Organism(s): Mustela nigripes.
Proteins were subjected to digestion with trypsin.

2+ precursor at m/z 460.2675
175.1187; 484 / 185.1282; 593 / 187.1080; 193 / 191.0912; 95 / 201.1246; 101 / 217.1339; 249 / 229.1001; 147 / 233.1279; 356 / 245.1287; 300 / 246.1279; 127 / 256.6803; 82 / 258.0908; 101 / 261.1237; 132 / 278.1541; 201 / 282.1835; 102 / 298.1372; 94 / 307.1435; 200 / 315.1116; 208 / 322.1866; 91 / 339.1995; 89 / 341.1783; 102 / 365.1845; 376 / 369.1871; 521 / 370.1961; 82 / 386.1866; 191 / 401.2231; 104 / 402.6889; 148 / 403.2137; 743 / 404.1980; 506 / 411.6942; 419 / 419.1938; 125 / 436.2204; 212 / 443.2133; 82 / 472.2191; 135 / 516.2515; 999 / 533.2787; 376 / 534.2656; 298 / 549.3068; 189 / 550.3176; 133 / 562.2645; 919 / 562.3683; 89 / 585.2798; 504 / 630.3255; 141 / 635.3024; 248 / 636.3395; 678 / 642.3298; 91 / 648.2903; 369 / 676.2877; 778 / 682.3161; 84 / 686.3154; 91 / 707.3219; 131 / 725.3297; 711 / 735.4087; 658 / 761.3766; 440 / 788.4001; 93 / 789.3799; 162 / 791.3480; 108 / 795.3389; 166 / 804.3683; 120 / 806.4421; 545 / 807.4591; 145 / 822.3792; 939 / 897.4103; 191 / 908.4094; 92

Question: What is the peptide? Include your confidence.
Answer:
1. LAVSLASMK, 99%

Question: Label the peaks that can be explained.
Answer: 185.13 is b2, 261.12 is y2-NH3, 278.15 is y2, 365.18 is y3, 419.19 is y4-NH3, 436.22 is y4, 549.31 is y5, 636.34 is y6, 735.41 is y7, 806.44 is y8